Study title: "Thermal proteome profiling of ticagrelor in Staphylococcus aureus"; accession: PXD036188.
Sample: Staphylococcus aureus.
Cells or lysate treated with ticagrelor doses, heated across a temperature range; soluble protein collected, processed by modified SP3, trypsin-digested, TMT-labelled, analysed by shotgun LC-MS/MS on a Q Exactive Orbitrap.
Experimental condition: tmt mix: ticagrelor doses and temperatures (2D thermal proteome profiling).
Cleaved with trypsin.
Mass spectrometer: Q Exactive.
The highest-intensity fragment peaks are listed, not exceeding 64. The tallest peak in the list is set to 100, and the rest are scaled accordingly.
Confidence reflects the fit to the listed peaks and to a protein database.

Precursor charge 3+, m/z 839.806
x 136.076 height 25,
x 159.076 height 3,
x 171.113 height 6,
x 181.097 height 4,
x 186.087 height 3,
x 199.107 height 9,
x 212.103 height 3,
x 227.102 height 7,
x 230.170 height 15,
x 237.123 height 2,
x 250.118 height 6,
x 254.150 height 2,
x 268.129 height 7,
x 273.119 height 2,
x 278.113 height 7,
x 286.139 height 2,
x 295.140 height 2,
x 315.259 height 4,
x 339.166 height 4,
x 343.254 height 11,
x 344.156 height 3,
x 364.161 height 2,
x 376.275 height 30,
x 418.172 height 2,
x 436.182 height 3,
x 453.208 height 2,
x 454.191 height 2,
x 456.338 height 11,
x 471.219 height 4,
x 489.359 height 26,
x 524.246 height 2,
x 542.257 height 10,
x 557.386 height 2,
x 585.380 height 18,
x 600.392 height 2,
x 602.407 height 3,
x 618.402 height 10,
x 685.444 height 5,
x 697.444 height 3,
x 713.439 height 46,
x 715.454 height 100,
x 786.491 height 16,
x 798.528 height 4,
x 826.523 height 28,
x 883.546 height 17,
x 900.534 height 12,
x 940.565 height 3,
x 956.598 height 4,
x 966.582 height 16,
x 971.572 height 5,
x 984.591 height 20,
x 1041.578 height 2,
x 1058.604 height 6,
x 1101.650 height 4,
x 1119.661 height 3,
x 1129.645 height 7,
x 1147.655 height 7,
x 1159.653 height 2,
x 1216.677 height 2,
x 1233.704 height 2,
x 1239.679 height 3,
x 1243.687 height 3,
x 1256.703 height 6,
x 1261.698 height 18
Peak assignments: 376.275 (y1 +K[TMT6plex]), 489.359 (y2 +I), 618.402 (y3 +E), 715.454 (y4 +P), 786.491 (y5 +A), 900.534 (y6 +N), 971.572 (y7 +A), 1058.604 (y8 +S), 1159.653 (y9 +T), 1256.703 (y10 +P), 343.254 (b1 +[TMT6plex]-I), 456.338 (b2 +I), 585.380 (b3 +E), 713.439 (b4 +Q), 826.523 (b5 +I), 883.546 (b6 +G), 984.591 (b7 +T), 1147.655 (b8 +Y), 1261.698 (b9 +N), 600.392 (y3-H2O), 697.444 (y4-H2O), 1041.578 (y8-NH3), 1239.679 (y10-NH3), 966.582 (b7-H2O), 1129.645 (b8-H2O), 1243.687 (b9-H2O), 315.259 (a1), 557.386 (a3), 685.444 (a4), 798.528 (a5), 956.598 (a7), 1119.661 (a8), 1233.704 (a9), 159.076 (internal-GT), 171.113 (internal-IG), 181.097 (internal-PT-H2O), 186.087 (internal-AN), 199.107 (internal-PT), 212.103 (internal-NP), 227.102 (internal-PE), 250.118 (internal-YN-CO), 268.129 (internal-PTS-H2O), 273.119 (internal-SAN), 278.113 (internal-YN), 286.139 (internal-PTS), 344.156 (internal-SANA), 436.182 (internal-GTYN), 471.219 (internal-PTSAN), 542.257 (internal-PTSANA), 136.076 (imm(Y)), 230.170 (intact tag)
Peptide candidates:
1. [TMT6plex]-IIEQIGTYNPTSANAPEIK[TMT6plex], 0.99
Modifications: a TMT 6/10/11-plex tag on the N-terminus and a TMT 6/10/11-plex tag on K19; Theoretical neutral mass: 2516.3892 Da; Intensity explained: 95%; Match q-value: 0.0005; From protein: Small ribosomal subunit protein bS16 (rpsP, P66439); Protein positions: 33-51; Neutral mass: 2516.396 Da; Residues the ladder does not order: none